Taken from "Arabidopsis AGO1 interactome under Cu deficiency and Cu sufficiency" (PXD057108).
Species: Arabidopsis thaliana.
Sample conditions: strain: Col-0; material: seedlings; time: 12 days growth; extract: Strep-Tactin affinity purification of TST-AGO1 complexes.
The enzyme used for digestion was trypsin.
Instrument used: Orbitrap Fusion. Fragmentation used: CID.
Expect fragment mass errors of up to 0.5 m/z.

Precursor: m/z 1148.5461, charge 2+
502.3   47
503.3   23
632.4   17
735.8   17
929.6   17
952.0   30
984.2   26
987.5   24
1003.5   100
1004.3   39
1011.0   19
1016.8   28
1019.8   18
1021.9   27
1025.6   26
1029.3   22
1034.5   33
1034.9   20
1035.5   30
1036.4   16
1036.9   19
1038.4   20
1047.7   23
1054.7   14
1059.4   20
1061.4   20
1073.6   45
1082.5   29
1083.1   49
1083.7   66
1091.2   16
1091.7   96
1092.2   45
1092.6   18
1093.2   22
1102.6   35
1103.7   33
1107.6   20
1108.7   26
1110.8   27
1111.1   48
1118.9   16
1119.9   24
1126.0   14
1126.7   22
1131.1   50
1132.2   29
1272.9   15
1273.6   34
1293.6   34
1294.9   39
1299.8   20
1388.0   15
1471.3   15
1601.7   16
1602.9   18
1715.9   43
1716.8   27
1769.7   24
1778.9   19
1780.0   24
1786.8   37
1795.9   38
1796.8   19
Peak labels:
y4	502.3
y9	1003.5
y10 +V	1102.6
y16	1601.7
y17 +N	1715.9
y18 +A	1786.8
y22++	1091.2
b14	1293.6
y16 iso1	1602.9
y17 iso1	1716.8
Best hit: DGSHLANGSANGLVGNNSEPVMR
Chance of being right: 0.90
Modifications: none
Calculated mass: 2295.0662 Da
Matched intensity: 20%
Bonds covered: 7 of 22
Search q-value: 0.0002
Neutral mass: 2295.078 Da
Residues whose order the peaks leave open: G2-L5, G8-L13, G15-E19, P20-R23